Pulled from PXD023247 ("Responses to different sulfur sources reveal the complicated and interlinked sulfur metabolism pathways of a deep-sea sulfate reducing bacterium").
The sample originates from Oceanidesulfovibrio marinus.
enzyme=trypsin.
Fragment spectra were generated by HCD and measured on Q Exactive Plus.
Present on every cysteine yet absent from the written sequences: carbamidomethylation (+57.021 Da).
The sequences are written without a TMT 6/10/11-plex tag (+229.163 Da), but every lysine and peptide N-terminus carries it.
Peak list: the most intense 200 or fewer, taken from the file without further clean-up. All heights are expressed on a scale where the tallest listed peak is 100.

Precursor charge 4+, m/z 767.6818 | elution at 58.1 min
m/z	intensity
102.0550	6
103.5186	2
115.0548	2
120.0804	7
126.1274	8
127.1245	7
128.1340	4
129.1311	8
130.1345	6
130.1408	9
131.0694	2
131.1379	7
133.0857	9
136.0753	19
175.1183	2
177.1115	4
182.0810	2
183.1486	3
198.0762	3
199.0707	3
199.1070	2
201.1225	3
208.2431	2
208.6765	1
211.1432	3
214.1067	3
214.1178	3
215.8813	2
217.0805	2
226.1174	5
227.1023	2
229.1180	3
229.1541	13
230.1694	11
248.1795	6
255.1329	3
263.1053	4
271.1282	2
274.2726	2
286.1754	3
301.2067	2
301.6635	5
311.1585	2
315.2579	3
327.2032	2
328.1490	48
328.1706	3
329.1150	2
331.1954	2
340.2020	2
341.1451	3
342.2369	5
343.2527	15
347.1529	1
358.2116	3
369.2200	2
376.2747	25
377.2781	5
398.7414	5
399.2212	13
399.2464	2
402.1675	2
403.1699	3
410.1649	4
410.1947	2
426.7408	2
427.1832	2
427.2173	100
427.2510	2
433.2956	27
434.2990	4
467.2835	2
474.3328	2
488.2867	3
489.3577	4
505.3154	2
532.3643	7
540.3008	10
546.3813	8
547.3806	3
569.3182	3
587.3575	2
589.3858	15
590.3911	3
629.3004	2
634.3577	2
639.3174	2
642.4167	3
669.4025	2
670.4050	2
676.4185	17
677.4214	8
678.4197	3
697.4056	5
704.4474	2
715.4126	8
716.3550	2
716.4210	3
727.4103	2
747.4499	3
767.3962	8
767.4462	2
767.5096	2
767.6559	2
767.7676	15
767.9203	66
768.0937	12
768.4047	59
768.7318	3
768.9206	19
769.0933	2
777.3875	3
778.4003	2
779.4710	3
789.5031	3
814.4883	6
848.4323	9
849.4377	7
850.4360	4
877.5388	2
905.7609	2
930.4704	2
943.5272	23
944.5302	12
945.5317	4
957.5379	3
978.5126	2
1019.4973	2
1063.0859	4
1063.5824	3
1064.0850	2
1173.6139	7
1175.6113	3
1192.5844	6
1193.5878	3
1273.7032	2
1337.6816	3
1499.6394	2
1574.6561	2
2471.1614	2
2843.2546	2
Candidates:
  IPSSTVEPPPPVVAGLESEYISGVGK 90%
Modifications: only the fixed ones
Formula: C134[13C]8H229N29[15N]2O43
Theoretical neutral mass: 3066.6895 Da
Share of listed intensity explained: 43%
Bond coverage: 10 of 25
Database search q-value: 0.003
Protein's organism: Oceanidesulfovibrio marinus
Observed mass: 3066.698 Da
Residues whose order the peaks leave open: P2-T5, P8-Y20
Interpreted peaks: 102.0550: immonium E, 126.1274: reporter, 127.1245: reporter, 128.1340: reporter, 129.1311: reporter, 130.1345: reporter, 130.1408: reporter, 131.1379: reporter, 136.0753: immonium Y, 214.1178: int(GVG), 230.1694: whole tag, 315.2579: a1, 327.2032: int(VVAG), 343.2527: b1, 376.2747: y1, 377.2781: y1+i, 427.2173: int(TVEP), 433.2956: y2, 434.2990: y2+i, 488.2867: int(PPPPV), 532.3643: y3, 587.3575: int(PPPPVV), 589.3858: y4, 590.3911: y4+i, 676.4185: y5, 677.4214: y5+i, 678.4197: y5+2i, 697.4056: b5-H2O, 715.4126: b5, 716.4210: b5+i, 789.5031: y6, 814.4883: b6, 943.5272: b7, 944.5302: b7+i, 945.5317: b7+2i, 1063.0859: y19^2, 1063.5824: y19^2+i, 1064.0850: y19^2+2i